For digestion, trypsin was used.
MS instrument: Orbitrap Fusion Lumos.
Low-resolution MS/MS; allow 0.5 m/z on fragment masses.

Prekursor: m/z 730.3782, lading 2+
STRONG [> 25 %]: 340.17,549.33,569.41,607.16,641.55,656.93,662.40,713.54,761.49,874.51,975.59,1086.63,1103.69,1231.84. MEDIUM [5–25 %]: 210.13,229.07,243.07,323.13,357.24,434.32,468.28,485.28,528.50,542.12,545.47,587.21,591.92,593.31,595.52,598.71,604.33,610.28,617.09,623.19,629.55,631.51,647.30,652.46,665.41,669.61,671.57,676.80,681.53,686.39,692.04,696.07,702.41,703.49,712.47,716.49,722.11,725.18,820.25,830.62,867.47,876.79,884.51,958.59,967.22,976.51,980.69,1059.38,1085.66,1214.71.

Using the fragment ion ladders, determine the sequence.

The uncharged mass of the precursor at m/z 730.3782 (2+) is 1458.742 Da.

From a start of water plus a proton (19.018), the y ions read from the C-terminal end:
y(n) 434.32: +415.30 = a gap, left open
y(n) 549.33: +115.01 = D
y(n) 662.40: +113.07 = L/I
y(n) 761.49: +99.09 = V
y(n) 874.51: +113.02 = L/I
y(n) 975.59: +101.08 = T
y(n) 1103.69: +128.10 = K/Q
y(n) 1231.84: +128.15 = K/Q
Step from the last y ion to MH+: 227.91 = a gap (could be D + L/I, or E + V, or M + P, or N + N, in either order)

b-ion ladder, read starting at the N-terminus, from a single proton (1.007):
b2 229.07: +228.06 = a gap (could be D + L/I, or E + V, or M + P, or N + N, in either order)
b3 357.24: +128.17 = K/Q
b4 485.28: +128.04 = K/Q

Result: <gap 228.06>(K/Q)(K/Q)TLVLD<gap 415.30>, incomplete where a mass is shown. L is written for L/I.

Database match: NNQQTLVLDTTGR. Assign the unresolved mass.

Gap 228.06 -> NN (228.086)
Gap 415.30 -> TTGR (415.218)
Its calculated mass is 1458.743 Da, and the precursor gives 1458.742.

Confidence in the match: 99%
Peaks accounted for: 229.07 [b2], 340.17 [b3-NH3], 357.24 [b3], 434.32 [y4], 468.28 [b4-NH3], 485.28 [b4], 549.33 [y5], 662.40 [y6], 761.49 [y7], 874.51 [y8], 958.59 [y9-NH3], 975.59 [y9], 976.51 [y9 M+1], 1085.66 [y10-H2O], 1086.63 [y10-NH3], 1103.69 [y10], 1214.71 [y11-NH3], 1231.84 [y11]